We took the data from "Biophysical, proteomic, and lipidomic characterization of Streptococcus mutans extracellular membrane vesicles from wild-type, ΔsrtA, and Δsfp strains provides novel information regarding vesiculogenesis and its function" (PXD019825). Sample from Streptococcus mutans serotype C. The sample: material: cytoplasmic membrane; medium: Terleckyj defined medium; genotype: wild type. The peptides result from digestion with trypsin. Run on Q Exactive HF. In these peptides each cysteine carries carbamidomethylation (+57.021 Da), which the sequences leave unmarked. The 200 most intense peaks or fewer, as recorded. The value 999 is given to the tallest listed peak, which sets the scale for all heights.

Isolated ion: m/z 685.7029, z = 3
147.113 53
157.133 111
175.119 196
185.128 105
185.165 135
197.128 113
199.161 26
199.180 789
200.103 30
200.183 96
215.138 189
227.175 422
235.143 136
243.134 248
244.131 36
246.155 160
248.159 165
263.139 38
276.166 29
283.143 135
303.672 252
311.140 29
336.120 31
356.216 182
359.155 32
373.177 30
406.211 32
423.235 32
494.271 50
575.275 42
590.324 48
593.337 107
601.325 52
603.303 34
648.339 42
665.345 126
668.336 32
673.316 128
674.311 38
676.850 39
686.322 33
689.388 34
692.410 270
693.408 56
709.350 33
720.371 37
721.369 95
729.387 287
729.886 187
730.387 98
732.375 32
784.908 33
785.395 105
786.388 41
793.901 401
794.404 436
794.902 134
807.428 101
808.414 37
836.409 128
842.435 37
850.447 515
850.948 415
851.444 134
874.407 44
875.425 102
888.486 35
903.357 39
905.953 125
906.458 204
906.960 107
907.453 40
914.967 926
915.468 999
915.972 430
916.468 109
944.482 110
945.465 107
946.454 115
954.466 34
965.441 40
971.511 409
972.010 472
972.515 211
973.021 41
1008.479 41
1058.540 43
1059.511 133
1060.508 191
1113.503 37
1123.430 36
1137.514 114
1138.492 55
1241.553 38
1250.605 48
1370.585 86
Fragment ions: 175.119 is y1 +R; 276.166 is y2 +T; 423.235 is y3 +F; 494.271 is y4 +A; 593.337 is y5 +V; 692.410 is y6 +V; 807.428 is y7 +D; 944.482 is y8 +H; 601.325 is y10 2+ +TR; 665.345 is y11 2+ +Q; 729.387 is y12 2+ +Q; 793.901 is y13 2+ +E; 850.447 is y14 2+ +I; 914.967 is y15 2+ +E; 971.511 is y16 2+ +L; 227.175 is b2 +IL; 356.216 is b3 +E; 406.211 is y3-NH3; 720.371 is y12-H2O 2+; 784.908 is y13-H2O 2+; 785.395 is y13-NH3 2+; 905.953 is y15-H2O 2+; 906.458 is y15-NH3 2+; 808.414 is b14-NH3 2+; 199.180 is a2; 215.138 is internal-LE-CO; 243.134 is internal-LE; 200.183 is a2 M+1; 693.408 is y6 M+1; 729.886 is y12 2+ M+1; 730.387 is y12 2+ M+2; 794.404 is y13 2+ M+1; 794.902 is y13 2+ M+2; 850.948 is y14 2+ M+1; 851.444 is y14 2+ M+2; 906.960 is y15-NH3 2+ M+1; 915.468 is y15 2+ M+1; 915.972 is y15 2+ M+2; 916.468 is y15 2+ M+3; 972.010 is y16 2+ M+1; 972.515 is y16 2+ M+2; 973.021 is y16 2+ M+3
Likeliest peptide: ILEIEQQTRHDVVAFTR - very high
Mods: none; Theoretical neutral mass: 2054.0909 Da; Intensity explained: 72%; Backbone bonds with an ion: 15 of 16; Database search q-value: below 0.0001; From protein: Adenylosuccinate lyase (purB, P72478); Position in protein: 59-75; Organism: Streptococcus mutans; Measured neutral mass: 2054.087 Da; Stretches of unproven order: T8-R9